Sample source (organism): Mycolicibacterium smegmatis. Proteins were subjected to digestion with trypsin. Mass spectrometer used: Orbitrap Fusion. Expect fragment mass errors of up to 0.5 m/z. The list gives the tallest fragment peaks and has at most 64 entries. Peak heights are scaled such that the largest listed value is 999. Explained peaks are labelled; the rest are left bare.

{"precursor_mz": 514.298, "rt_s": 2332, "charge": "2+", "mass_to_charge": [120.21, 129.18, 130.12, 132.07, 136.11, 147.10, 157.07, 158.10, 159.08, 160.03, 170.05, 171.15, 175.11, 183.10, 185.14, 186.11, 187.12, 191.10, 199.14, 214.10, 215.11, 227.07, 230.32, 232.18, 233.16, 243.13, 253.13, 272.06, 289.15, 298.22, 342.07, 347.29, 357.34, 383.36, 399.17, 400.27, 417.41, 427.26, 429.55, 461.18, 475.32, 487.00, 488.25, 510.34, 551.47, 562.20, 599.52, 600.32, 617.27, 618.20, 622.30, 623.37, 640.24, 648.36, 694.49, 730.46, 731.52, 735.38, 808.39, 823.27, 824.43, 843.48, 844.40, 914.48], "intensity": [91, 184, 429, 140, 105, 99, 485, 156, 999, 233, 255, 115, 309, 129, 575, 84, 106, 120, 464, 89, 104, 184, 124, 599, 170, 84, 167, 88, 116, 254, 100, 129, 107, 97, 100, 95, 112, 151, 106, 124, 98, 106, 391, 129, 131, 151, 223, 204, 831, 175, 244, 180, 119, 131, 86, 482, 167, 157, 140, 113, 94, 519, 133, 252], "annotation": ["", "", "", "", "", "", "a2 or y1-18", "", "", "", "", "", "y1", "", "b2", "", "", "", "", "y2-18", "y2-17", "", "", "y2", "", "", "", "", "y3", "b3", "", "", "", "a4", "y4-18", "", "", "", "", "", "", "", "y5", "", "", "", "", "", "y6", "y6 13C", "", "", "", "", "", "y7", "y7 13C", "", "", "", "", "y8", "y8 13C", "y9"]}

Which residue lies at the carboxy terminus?
Arginine, symbol R.

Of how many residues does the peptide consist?
10 amino acid residues.

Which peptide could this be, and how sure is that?
1) IALIEAQGGR (0.99)